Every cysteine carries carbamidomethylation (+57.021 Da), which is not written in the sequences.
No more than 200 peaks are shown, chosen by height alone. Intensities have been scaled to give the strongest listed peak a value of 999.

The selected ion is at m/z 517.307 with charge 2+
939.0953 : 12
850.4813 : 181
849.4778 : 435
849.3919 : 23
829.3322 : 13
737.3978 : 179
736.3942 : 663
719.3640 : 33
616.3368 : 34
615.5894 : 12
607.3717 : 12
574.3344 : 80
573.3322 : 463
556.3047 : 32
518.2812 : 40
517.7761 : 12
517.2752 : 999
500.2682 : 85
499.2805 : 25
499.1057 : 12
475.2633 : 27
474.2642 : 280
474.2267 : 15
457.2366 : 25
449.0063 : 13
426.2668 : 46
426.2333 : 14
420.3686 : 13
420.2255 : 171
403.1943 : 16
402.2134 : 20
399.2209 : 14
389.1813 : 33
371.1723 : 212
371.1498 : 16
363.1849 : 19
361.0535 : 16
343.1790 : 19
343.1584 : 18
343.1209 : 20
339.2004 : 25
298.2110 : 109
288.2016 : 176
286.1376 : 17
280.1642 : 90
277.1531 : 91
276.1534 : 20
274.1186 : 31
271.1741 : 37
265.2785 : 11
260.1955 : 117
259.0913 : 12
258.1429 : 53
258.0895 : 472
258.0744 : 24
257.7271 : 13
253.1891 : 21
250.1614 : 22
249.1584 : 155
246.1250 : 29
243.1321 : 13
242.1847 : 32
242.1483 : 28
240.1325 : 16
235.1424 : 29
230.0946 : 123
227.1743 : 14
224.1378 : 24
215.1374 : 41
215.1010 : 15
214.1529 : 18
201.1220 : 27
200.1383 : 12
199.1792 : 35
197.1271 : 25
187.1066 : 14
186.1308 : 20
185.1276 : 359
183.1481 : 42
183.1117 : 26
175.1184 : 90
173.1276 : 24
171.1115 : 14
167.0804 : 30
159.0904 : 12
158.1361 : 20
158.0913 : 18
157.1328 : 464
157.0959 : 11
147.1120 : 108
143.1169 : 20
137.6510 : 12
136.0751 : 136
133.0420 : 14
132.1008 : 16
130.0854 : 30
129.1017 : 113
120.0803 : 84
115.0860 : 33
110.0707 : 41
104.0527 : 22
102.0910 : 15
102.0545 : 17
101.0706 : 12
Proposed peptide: AIIYVGEIR
Estimated probability: 0.99
Chemical formula: C48H80N12O13; Calculated monoisotopic mass: 1032.5968 Da; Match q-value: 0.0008; Observed mass: 1032.599 Da
Peaks accounted for: 736.3942 -> y6; 157.1328 -> a2; 573.3322 -> y5; 849.4778 -> y7; 185.1276 -> b2; 474.2642 -> y4; 850.4813 -> y7 iso1; 737.3978 -> y6 iso1; 288.2016 -> y2; 249.1584 -> int IY-CO; 136.0751 -> imm(Y); 129.1017 -> int VG-CO; 298.2110 -> b3; 277.1531 -> int IY; 175.1184 -> y1; 574.3344 -> y5 iso1; 215.1374 -> int EI-CO; 271.1741 -> y2-NH3; 199.1792 -> int II-CO; 719.3640 -> y6-NH3; 556.3047 -> y5-NH3; 475.2633 -> y4 iso1; 457.2366 -> y4-NH3; 250.1614 -> int IY-CO iso1; 186.1308 -> b2 iso1; 158.1361 -> a2 iso1; 158.0913 -> y1-NH3; 286.1376 -> int VGE; 102.0545 -> imm(E); 227.1743 -> int II; 399.2209 -> int VGEI; 243.1321 -> int EI; 157.0959 -> int VG

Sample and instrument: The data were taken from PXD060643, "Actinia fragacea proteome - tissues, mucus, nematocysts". organism=Actinia fragacea. Sample details: extract: SDT buffer protein extract, trypsin digest. The proteins were cleaved with trypsin. The instrument was Q Exactive HF.